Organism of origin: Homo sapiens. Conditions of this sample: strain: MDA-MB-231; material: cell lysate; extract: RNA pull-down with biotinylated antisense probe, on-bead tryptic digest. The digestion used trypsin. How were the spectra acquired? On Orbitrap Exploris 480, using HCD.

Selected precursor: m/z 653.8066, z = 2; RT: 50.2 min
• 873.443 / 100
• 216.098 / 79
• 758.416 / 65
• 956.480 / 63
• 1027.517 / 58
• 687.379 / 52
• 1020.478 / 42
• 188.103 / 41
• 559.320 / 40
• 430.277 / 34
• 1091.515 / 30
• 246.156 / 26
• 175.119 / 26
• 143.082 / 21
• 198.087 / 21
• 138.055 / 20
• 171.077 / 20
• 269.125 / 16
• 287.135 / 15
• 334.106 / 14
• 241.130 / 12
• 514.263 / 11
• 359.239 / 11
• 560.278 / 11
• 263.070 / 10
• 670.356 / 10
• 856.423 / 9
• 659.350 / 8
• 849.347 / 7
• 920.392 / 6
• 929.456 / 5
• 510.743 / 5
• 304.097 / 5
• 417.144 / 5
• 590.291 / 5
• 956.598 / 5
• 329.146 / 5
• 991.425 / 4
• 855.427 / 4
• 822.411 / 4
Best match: NTAM(+15.99)DAQEALAR (prob. 0.99)
PTMs: oxidation on M4 | Formula: C51H87N17O21S | Monoisotopic mass: 1305.5983 Da | Bond coverage: 10 of 11 | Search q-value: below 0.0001 | Taxon: Homo sapiens | Precursor neutral mass: 1305.599 Da | Order not fixed by the main ion series: N1-T2
Peak identities: 175.12 -> y1, 188.10 -> a2, 198.09 -> b2-18, 216.10 -> b2, 246.16 -> y2, 263.07 -> internal-M(+15.99)D, 269.13 -> b3-18, 287.14 -> b3, 329.15 -> internal-AQE, 334.11 -> internal-AM(+15.99)D, 359.24 -> y3, 417.14 -> b4-17, 430.28 -> y4, 510.74 -> y9^2, 559.32 -> y5, 670.36 -> y6-17, 687.38 -> y6, 758.42 -> y7, 855.43 -> y8-18, 856.42 -> y8-17, 873.44 -> y8, 956.48 -> y9-64, 1020.48 -> y9, 1027.52 -> y10-64, 1091.52 -> y10